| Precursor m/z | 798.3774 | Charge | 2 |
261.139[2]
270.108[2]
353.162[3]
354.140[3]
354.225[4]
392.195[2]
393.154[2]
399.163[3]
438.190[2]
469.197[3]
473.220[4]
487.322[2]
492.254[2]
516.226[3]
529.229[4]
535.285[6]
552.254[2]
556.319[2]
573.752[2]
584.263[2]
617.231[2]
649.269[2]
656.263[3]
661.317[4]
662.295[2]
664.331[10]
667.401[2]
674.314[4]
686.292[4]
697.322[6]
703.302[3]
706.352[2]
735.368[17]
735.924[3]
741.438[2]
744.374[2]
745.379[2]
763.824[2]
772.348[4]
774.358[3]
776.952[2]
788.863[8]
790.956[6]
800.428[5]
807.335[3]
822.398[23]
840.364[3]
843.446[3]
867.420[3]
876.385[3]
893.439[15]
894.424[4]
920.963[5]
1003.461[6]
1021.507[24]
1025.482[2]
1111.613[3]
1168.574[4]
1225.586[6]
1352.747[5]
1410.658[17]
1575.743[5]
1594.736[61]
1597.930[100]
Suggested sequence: GQGQGFQASAEYQPK
Assignment confidence: near certain
Lower-ranked matches: none in contention
Mods: none | Intensity explained: 31% | Bonds covered: 9 of 14 | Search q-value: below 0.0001 | Protein's organism: Mus musculus
Interpreted peaks:
m/z 353.162: b4-H2O
m/z 354.140: b4-NH3
m/z 535.285: y4
m/z 664.331: y5
m/z 686.292: b7-NH3
m/z 697.322: y13-NH3^2
m/z 735.368: y6
m/z 774.358: b8
m/z 822.398: y7
m/z 893.439: y8
m/z 1021.507: y9
m/z 1168.574: y10
m/z 1225.586: y11
m/z 1410.658: y13

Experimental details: This sample is of Mus musculus origin. Cell lysis, YBX1 immunoprecipitation, SDS-PAGE, in-gel reduction (DTT), alkylation (iodoacetamide) and trypsin digestion, peptide extraction with acetonitrile/formic acid; LC-MS/MS on Q Exactive HF. The sample: material: bone marrow myeloma cells; treatment: immunoprecipitation with anti-YBX1 antibody; extract: YBX1 immunoprecipitate, in-gel trypsin digest. The digestion used trypsin. MS/MS on Q Exactive HF, fragmentation by CID.